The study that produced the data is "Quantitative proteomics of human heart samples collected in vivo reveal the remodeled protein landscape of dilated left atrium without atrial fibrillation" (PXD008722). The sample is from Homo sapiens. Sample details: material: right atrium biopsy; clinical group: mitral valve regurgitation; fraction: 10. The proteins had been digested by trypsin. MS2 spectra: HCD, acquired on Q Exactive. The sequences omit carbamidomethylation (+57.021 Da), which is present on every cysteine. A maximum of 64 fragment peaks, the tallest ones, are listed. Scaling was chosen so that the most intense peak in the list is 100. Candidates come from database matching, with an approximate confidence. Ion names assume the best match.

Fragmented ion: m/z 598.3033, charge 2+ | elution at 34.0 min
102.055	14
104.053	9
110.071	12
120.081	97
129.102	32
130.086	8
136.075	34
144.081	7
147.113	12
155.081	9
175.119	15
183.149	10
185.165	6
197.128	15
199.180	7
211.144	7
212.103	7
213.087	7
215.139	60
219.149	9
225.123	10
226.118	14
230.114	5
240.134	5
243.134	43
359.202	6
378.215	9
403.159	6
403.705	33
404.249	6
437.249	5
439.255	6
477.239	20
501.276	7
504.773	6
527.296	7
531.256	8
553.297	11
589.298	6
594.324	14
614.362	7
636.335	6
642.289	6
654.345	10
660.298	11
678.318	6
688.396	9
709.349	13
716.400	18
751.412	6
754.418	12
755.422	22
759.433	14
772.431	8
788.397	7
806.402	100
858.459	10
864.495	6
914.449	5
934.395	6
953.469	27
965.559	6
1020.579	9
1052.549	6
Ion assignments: a1 102.055, imm(F) 120.081, y1-H2O 129.102, y1-NH3 130.086, y1 147.113, int PD 213.087, a2 215.139, b2-H2O 225.123, b2 243.134, int PDW(kyn) 403.159, y6(2+) 403.705, y3 404.249, y7(2+) 477.239, int PDW(kyn)K 531.256, p-H2O(2+) 589.298, y4 594.324, int PDW(kyn)KE 660.298, y5 709.349, y6-H2O 788.397, y6 806.402, y7 953.469
Rank 1: ELFPDW(kyn)KEK (prob. 0.90)
Intensity explained: 57%
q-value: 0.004
From protein: Electron transfer flavoprotein-ubiquinone oxidoreductase, mitochondrial (ETFDH, Q16134)
Position in protein: 126-134
Protein's organism: Homo sapiens
Stretches of unproven order: E1-L2, K7-E8